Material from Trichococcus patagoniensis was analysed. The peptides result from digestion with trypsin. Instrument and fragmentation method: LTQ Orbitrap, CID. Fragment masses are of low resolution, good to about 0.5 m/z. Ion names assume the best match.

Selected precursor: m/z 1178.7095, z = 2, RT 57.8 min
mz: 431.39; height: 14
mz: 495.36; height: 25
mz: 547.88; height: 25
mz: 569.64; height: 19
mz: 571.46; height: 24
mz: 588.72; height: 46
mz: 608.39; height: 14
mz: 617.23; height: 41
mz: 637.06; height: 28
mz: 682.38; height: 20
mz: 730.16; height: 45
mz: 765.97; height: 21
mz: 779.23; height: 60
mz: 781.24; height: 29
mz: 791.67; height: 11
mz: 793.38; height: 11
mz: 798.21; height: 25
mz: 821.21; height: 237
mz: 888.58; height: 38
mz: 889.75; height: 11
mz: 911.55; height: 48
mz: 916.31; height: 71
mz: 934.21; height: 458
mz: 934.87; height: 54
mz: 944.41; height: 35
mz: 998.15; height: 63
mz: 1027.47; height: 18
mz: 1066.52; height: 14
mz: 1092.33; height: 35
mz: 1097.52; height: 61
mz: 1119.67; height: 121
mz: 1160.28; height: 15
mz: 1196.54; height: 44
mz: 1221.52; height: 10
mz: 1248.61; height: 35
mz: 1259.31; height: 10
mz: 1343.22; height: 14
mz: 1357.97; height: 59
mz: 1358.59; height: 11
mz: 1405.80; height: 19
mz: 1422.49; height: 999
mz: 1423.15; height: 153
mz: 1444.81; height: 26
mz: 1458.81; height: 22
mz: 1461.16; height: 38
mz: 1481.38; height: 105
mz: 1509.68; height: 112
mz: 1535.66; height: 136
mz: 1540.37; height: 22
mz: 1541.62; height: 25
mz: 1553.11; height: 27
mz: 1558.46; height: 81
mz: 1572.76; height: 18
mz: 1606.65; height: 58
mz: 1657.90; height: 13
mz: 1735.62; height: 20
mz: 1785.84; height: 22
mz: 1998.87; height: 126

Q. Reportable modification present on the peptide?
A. No, none.

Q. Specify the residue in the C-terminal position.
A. Lysine [K].

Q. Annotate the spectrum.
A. 1422.49 (y13); 934.21 (b9); 821.21 (b8); 1535.66 (y14); 1998.87 (b19); 1558.46 (b15); 916.31 (b9-H2O); 998.15 (y9); 1097.52 (y10); 1606.65 (y15); 1196.54 (y11); 781.24 (y7-NH3); 1541.62 (b15-NH3); 798.21 (y7); 1785.84 (b17); 1358.59 (b13)

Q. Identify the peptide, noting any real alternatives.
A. IIPAILEALPEVVSIVQNVNPK - high

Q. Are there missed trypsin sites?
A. No site was missed.

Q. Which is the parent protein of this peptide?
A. 23S rRNA m(5)U-1939 methyltransferase (C8U37_10689, A0A2T5IMB5), residues 233 to 254.

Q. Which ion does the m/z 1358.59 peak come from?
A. That peak, m/z 1358.59, is b13: the first 13 residues (IIPAILEALPEVV), charge 1+.

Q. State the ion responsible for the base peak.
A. The signal at m/z 1422.49 is annotated y13: the last 13 residues (PEVVSIVQNVNPK), charge 1+.